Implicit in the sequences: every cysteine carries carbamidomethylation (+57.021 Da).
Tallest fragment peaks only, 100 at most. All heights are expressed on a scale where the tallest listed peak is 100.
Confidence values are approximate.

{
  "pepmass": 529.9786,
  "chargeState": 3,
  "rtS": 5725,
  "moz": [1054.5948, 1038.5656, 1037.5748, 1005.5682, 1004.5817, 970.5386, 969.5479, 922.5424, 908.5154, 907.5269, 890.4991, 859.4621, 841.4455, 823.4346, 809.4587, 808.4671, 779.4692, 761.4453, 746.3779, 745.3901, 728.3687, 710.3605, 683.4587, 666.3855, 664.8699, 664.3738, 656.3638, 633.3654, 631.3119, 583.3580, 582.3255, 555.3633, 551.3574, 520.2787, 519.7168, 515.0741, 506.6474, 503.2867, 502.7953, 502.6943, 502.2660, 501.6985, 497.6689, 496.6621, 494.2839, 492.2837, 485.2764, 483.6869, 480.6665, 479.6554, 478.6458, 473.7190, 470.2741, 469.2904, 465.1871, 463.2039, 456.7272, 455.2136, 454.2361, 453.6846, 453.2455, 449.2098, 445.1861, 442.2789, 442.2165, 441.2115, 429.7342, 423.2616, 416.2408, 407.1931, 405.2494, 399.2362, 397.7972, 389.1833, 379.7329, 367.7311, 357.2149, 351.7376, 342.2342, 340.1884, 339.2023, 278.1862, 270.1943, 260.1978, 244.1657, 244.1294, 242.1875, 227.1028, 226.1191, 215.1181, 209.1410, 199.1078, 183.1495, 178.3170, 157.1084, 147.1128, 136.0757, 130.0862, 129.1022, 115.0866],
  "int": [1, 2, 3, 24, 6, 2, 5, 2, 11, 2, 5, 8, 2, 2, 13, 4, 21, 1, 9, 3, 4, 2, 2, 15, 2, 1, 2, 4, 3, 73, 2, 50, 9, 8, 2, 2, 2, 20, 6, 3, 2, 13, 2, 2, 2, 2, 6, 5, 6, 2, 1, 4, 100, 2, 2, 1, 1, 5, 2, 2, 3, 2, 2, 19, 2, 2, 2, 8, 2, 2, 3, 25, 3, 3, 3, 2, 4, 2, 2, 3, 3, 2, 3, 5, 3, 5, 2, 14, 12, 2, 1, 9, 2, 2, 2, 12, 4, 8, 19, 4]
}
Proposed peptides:
* RIEAIPQ[Deamidated]IDKYLK	95%
Precursor mass error: +6.8 ppm
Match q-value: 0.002
Source protein: Glutathione S-transferase class-mu 26 kDa isozyme (P08515)
Location: 182-194
Species: Schistosoma japonicum
Assignments: 470.27 = b4+ | 583.36 = b5+ | 555.36 = a5+ | 399.24 = b3+ | 1005.57 = y8+ | 779.47 = y6+ | 503.29 = y8++ | 129.10 = y1-H2O+ | 442.28 = a4+ | 666.39 = y5+ | 227.10 = internal-PQ[Deamidated] | 809.46 = b7+ | 147.11 = y1+ | 908.52 = y7+ | 551.36 = y4+ | 199.11 = internal-PQ[Deamidated]-CO | 746.38 = internal-PQ[Deamidated]IDKY | 130.09 = y1-NH3+ | 423.26 = y3+ | 520.28 = internal-IDKY | 260.20 = y2+ | 244.13 = internal-DK | 455.21 = internal-PQ[Deamidated]ID | 890.50 = y7-H2O+ | 136.08 = imm. Y | 357.21 = internal-IDK | 1037.57 = b9+ | 340.19 = internal-IPQ[Deamidated] | 405.25 = y3-H2O+ | 453.25 = b4-NH3+ | 270.19 = b2+ | 494.28 = y8-H2O++ | 922.54 = b8+ | 664.87 = b11++ | 407.19 = internal-DKY | 242.19 = y2-H2O+

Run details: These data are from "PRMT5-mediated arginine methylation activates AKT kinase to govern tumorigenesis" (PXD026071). Sample organism: Homo sapiens. Cleavage enzyme: trypsin. Acquisition details: instrument Orbitrap Fusion Lumos, fragmentation HCD.